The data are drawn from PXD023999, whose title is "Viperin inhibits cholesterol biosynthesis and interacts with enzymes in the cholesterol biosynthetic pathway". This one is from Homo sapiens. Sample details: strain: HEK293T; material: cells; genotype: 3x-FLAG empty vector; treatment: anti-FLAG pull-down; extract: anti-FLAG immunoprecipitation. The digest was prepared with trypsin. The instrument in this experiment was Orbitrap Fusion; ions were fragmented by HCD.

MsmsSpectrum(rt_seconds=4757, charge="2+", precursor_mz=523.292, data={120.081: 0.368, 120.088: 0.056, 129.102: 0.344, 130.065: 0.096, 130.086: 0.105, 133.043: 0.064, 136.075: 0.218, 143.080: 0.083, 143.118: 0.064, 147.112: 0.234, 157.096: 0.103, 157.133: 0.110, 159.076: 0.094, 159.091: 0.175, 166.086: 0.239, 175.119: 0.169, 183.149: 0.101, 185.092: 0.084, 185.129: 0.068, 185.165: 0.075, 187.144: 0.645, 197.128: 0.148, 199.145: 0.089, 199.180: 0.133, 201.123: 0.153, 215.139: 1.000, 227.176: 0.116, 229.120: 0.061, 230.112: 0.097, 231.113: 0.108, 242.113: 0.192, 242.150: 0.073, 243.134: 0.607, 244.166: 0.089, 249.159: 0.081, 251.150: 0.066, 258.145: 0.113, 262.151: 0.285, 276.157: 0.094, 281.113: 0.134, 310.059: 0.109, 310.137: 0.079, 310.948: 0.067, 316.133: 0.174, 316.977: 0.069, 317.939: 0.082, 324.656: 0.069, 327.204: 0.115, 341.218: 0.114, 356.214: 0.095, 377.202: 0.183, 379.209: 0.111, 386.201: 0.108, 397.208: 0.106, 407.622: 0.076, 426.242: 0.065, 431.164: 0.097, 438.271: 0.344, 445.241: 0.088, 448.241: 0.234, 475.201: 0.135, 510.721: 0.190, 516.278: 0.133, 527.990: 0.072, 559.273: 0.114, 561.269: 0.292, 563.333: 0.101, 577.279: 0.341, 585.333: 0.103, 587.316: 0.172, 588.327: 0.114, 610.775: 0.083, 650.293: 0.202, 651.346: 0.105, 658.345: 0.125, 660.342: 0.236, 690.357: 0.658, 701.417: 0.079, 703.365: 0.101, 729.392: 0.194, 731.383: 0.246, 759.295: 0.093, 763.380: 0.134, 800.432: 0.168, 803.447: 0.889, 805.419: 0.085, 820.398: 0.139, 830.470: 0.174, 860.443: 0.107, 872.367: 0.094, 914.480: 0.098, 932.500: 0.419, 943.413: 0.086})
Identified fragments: y(1) 147.112 | y(2) 276.157 | y(3) 377.202 | y(4) 448.241 | y(5) 577.279 | y(6) 690.357 | y(7) 803.447 | y(8) 932.500 | b(2) 243.134 | b(3) 356.214 | y(1)-H2O 129.102 | y(1)-NH3 130.086 | y(2)-H2O 258.145 | y(5)-H2O 559.273 | y(8)-H2O 914.480 | a(2) 215.139
Hits: {"IELLEATEK": "confident, 99%"}
Elemental formula: C46H80N10O17
Calculated monoisotopic mass: 1044.5703 Da
Backbone bonds with an ion: 8 of 8
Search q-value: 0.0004
From protein: Structural maintenance of chromosomes protein 5 (SMC5, Q8IY18)
Location: 193-201
Organism: Homo sapiens
Residues whose order the peaks leave open: none